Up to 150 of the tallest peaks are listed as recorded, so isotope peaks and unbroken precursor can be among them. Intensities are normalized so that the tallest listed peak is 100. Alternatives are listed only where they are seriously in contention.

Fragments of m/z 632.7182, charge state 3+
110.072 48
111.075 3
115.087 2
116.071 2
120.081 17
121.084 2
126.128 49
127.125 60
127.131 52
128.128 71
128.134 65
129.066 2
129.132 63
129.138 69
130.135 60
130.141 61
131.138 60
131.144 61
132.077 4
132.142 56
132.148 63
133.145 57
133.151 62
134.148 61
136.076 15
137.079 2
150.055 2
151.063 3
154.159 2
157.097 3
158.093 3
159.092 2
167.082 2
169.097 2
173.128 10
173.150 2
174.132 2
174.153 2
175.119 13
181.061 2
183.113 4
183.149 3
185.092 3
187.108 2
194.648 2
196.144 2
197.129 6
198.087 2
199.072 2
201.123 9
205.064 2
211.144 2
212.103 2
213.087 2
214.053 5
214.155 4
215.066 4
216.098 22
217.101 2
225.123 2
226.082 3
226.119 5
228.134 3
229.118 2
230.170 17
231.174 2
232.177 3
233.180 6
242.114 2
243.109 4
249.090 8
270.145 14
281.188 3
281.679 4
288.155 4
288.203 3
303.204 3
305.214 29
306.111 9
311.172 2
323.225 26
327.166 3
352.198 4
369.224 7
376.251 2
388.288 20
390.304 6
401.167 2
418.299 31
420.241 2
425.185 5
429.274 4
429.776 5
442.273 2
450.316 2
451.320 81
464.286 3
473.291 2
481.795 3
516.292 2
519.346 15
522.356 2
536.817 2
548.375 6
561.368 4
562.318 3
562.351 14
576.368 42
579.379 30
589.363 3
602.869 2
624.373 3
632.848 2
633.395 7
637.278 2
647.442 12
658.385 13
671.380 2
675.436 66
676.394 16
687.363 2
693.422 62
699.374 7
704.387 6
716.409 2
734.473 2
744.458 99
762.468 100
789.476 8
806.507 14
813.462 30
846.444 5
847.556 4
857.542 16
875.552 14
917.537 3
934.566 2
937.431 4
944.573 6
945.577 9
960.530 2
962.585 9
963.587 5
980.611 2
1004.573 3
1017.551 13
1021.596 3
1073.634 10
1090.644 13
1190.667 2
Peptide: [+304.2071]-LTGVSISQINQK[+304.2071]
Confidence in the match: high, 99%
Elemental formula: C71[13C]14H148N18[15N]4O25
Error: -0.5 ppm
Explained intensity: 79%
Cleavages seen: 11 of 11
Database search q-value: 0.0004
From protein: Flotillin (FLOT1, A0A9F2RBR9)
Position in protein: 411-422
Measured neutral mass: 1895.133 Da
What each peak is: 762.468 [b5] | 744.458 [b5-H2O] | 451.320 [y1] | 128.128 [tag reporter] | 129.138 [tag reporter] | 675.436 [b4] | 128.134 [tag reporter] | 129.132 [tag reporter] | 132.148 [tag reporter] | 133.151 [tag reporter] | 693.422 [y3] | 130.141 [tag reporter] | 131.144 [tag reporter] | 134.148 [tag reporter] | 130.135 [tag reporter] | 127.125 [tag reporter] | 131.138 [tag reporter] | 133.145 [tag reporter] | 132.142 [tag reporter] | 127.131 [tag reporter] | 126.128 [tag reporter] | 576.368 [b3] | 418.299 [b1] | 579.379 [y2] | 305.214 [whole tag] | 216.098 [SQ internal] | 676.394 [y3-NH3] | 857.542 [b6-H2O] | 519.346 [b2] | 806.507 [y4] | 875.552 [b6] | 562.351 [y2-NH3] | 270.145 [SIS-H2O internal] | 1090.644 [b8] | 647.442 [a4] | 173.128 [SI-CO internal] | 962.585 [b7] | 201.123 [SI internal] | 789.476 [y4-NH3] | 390.304 [a1] | 548.375 [a3] | 944.573 [b7-H2O] | 963.587 [b7+i] | 847.556 [a6] | 183.113 [SI-H2O internal] | 288.155 [SIS internal] | 561.368 [y2-H2O] | 281.679 [y2-NH3²⁺] | 243.109 [NQ internal] | 157.097 [GV internal] | 1021.596 [y6] | 228.134 [IN internal] | 917.537 [y5-NH3] | 1004.573 [y6-NH3] | 198.087 [SQ-H2O internal] | 217.101 [SQ internal+i] | 169.097 [VS-H2O internal] | 934.566 [y5] | 174.132 [SI-CO internal+i] | 187.108 [VS internal] | 734.473 [a5]

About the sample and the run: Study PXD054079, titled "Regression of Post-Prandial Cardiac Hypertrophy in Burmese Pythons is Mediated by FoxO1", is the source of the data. In terms of species, the sample is from Python bivittatus. Experimental condition: material: heart ventricle tissue; mixed: pooled feeding timepoints (TMT multiplex). Digested with trypsin. Data acquired on Q Exactive HF-X. These are deconvoluted peaks, so an ion of higher charge, the precursor included, can appear at its 1+ m/z.